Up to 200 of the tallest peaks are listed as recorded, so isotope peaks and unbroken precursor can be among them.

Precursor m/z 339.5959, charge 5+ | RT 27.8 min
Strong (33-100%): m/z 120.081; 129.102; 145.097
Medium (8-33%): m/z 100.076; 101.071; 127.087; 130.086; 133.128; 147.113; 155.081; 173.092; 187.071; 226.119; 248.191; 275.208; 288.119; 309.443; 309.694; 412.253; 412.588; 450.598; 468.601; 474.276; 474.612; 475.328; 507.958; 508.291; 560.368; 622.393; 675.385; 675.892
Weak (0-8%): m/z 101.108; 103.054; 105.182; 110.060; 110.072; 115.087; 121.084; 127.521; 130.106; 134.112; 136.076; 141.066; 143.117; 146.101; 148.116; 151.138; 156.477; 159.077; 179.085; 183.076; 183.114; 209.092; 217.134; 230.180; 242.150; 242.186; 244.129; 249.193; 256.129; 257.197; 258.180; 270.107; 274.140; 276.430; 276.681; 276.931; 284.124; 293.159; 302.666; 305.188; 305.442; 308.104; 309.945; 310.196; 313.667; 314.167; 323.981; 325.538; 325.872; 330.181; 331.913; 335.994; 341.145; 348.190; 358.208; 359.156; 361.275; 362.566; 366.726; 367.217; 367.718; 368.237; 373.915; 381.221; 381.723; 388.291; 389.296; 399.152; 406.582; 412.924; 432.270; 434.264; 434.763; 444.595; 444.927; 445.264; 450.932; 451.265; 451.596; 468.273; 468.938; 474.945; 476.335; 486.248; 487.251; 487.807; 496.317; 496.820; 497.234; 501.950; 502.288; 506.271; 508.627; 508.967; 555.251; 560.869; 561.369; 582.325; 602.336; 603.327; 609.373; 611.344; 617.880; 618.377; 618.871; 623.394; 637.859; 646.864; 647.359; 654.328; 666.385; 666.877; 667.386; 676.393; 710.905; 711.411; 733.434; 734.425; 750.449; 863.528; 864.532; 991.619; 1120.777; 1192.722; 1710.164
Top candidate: TATADDKKLQFSLKK - 0.99
Modified residues: none | Monoisotopic mass: 1692.9410 Da | Error: +1.2 ppm | Matched intensity: 70% | Backbone bonds with an ion: 13 of 14 | Protein match: Transcription factor BTF3 (BTF3, P20290) | Protein positions: 80-94 | Taxon: Homo sapiens | Order not fixed by the main ion series: T1-A2
Fragment matches:
Q immonium	101.07
K immonium	101.11
F immonium	120.08
F immonium isotope	121.08
y1-H2O	129.10
y1-NH3	130.09
y1-H2O isotope	130.11
a2	145.10
a2 isotope	146.10
y1	147.11
y1 isotope	148.12
b2-H2O	155.08
int AD-CO	159.08
b2	173.09
int AD	187.07
int LQ	242.15
int KL	242.19
int DK	244.13
b3-H2O	256.13
y2-H2O	257.20
y2-NH3	258.18
int TAD-H2O	270.11
b3	274.14
y2	275.21
int TAD	288.12
int FSL-H2O	330.18
precursor-H2O^5	335.99
int FSL	348.19
int DDK	359.16
y6-H2O++	366.73
y6-NH3++	367.22
y6-NH3++ isotope	367.72
y9+++	373.92
y3	388.29
y10+++	412.25
y10+++ isotope	412.59
y10+++ 2nd isotope	412.92
y7++	432.27
y11+++	450.60
y11+++ isotope	450.93
y11+++ 2nd isotope	451.27
y11+++ 3rd isotope	451.60
y12+++	474.28
y12+++ isotope	474.61
y12+++ 2nd isotope	474.95
y4	475.33
y4 isotope	476.34
int DDKK	487.25
y8-NH3++	487.81
y8++	496.32
y8++ isotope	496.82
y13+++	507.96
y13+++ isotope	508.29
y13+++ 2nd isotope	508.63
y9++	560.37
y9++ isotope	560.87
y9++ 2nd isotope	561.37
y10-NH3++	609.37
y10++	617.88
y10++ isotope	618.38
y5	622.39
y5 isotope	623.39
y11-H2O++	666.39
y11-NH3++	666.88
y11++	675.39
y11++ isotope	675.89
y11++ 2nd isotope	676.39
y12++	710.91
y12++ isotope	711.41
y6-NH3	733.43
y6	750.45
y7	863.53
y7 isotope	864.53
y8	991.62

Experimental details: The analysed material came from Homo sapiens. Sample conditions: extract: whole proteome; method: triplex SILAC (light/medium/heavy), basic reversed-phase fractionation, Q Exactive; silac mix: light DMSO, medium lenalidomide 1 uM, heavy lenalidomide 10 uM; fraction: 03. Proteins were digested with trypsin. The experiment used HCD for fragmentation.